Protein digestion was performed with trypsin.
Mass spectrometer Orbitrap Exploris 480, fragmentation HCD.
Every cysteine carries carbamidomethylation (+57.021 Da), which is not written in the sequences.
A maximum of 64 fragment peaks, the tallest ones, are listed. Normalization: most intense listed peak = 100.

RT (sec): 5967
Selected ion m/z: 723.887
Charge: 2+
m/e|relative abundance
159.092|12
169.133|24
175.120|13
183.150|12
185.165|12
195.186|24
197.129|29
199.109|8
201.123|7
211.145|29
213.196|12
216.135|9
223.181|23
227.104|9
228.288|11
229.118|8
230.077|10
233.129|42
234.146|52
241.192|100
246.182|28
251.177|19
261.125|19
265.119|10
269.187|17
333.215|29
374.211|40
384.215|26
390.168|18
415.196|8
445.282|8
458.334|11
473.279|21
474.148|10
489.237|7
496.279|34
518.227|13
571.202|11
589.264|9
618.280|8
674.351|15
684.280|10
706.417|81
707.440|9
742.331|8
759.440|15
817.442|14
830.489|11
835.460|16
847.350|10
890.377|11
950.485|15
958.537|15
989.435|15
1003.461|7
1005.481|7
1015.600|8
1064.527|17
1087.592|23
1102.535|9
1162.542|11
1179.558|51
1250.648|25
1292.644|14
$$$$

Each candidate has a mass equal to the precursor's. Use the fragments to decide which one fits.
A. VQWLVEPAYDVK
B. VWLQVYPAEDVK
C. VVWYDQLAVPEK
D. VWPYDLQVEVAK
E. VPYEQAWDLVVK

Option E. Matched b and y ions stand at 2 for A, 2 for B, 1 for C, 1 for D and 12 for E.

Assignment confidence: very strong, 99%
Marked peaks:
* 246.182 = y2
* 458.334 = y4
* 759.440 = y6
* 830.489 = y7
* 958.537 = y8
* 1087.592 = y9
* 1250.648 = y10
* 674.351 = y11^2
* 197.129 = b2
* 489.237 = b4
* 989.435 = b8
* 1102.535 = b9
* 169.133 = a2
* 159.092 = Imm-W